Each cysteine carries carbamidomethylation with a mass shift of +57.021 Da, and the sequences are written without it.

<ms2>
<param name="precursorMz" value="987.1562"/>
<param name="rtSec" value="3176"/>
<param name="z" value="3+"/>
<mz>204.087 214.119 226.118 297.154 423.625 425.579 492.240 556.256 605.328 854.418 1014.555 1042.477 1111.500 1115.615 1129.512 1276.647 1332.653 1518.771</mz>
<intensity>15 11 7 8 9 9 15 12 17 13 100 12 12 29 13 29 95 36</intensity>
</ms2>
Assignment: VFDLHQNMGSVNVSVGCTPAQLIETSR
Estimated confidence: strong
Mods: only the fixed ones
Chemical formula: C125H203N37O42S2
Theoretical neutral mass: 2958.4328 Da
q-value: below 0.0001
Residues whose order the peaks leave open: V1-N7, M8-G9, V11-V13, S14-V15, G16-C17, P19-L22, E24-R27
Fragment annotation:
* 492.240 = y4
* 605.328 = y5
* 1014.555 = y9
* 1115.615 = y10
* 1332.653 = y12
* 1518.771 = y14
* 854.418 = b7
* 1042.477 = b9
* 1129.512 = b10
* 1111.500 = b10-H2O
* 556.256 = b10-H2O(2+)
* 214.119 = internal VN
* 297.154 = internal PAQ

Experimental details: Taxonomy: Mus musculus. The study asks how glucose availability shapes the cargo of extracellular vesicles released by gastric cancer cells. GAN-KP mouse gastric cancer cells were cultured in normal glucose, high glucose or long-term high glucose (a model of chronic diabetes), and EVs from the conditioned media were profiled by proteomics and transcriptomics. Recorded for this sample: strain: GAN-KP gastric cancer cells; material: extracellular vesicles from conditioned medium. The digestion used trypsin. The peptides were measured on Q Exactive.